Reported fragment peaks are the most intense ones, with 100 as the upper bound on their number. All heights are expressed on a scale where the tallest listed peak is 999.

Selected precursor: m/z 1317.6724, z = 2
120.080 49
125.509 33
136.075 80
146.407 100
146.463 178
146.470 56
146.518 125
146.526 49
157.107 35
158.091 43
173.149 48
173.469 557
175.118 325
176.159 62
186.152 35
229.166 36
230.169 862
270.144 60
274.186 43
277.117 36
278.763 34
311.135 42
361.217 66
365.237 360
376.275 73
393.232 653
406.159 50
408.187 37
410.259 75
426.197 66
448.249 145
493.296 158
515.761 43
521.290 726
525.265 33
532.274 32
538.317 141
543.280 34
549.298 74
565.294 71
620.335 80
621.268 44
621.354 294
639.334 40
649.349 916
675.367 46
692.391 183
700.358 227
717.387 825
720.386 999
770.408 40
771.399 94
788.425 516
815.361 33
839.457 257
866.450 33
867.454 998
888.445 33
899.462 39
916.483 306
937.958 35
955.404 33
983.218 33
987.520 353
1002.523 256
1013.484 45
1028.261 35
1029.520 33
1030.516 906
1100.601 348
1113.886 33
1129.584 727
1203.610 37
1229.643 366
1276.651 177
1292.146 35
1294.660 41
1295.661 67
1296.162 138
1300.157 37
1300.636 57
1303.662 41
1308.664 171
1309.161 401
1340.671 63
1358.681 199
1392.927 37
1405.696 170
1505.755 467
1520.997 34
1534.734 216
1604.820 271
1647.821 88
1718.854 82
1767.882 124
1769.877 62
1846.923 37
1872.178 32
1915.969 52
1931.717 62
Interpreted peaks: 120.080 [imm. F], 136.075 [imm. Y], 157.107 [y1-H2O+], 158.091 [y1-NH3+], 175.118 [y1+], 230.169 [cleaved tag], 270.144 [int PAT], 274.186 [y2+], 277.117 [int FE], 361.217 [y3+], 365.237 [a1+], 393.232 [b1+], 406.159 [int FEE], 448.249 [y4+], 493.296 [a2+], 521.290 [b2+], 532.274 [y5-NH3+], 543.280 [int PATSSV], 549.298 [y5+], 620.335 [y6+], 621.354 [a3+], 649.349 [b3+], 692.391 [a4+], 700.358 [y7-NH3+], 717.387 [y7+], 720.386 [b4+], 770.408 [y8-H2O+], 771.399 [y8-NH3+], 788.425 [y8+], 839.457 [a5+], 867.454 [b5+], 899.462 [y9-NH3+], 916.483 [y9+], 987.520 [y10+], 1002.523 [a6+], 1013.484 [b6-NH3+], 1030.516 [b6+], 1100.601 [y11+], 1129.584 [b7+], 1229.643 [y12+], 1276.651 [b8+], 1308.664 [precursor-H2O++], 1309.161 [precursor-NH3++], 1340.671 [y13-H2O+], 1358.681 [y13+], 1405.696 [b9+], 1505.755 [y14+], 1534.734 [b10+], 1604.820 [y15+], 1647.821 [b11+], 1718.854 [b12+], 1767.882 [y16+], 1846.923 [b13+]
Peptide: (+229.16)-YQQAFYVFEELAQAPATSSVR
Match probability: 0.99
Runners-up: n/a
Modified residues: a TMT 6/10/11-plex tag on the N-terminus
Calculated monoisotopic mass: 2633.3329 Da
Share of listed intensity explained: 83%
Bond coverage: 20 of 20
Protein: Coatomer subunit epsilon (CTHT_0052450, G0SDN9)
Protein's organism: Chaetomium thermophilum
Residues whose order the peaks leave open: none

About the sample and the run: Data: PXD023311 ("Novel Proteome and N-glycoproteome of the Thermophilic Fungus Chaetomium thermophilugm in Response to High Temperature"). Biological source: Thermochaetoides thermophila. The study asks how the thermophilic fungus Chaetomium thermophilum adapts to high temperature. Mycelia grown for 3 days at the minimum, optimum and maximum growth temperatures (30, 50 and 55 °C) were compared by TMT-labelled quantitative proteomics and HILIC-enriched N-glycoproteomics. Sample conditions: strain: CGMCC 3.17990; material: mycelium; medium: CCM medium; time: 3 days growth; temperature: 30, 50 and 55 °C mixed in one TMT set; fraction: 14. Protease used: trypsin. Measured on Q Exactive Plus (HCD).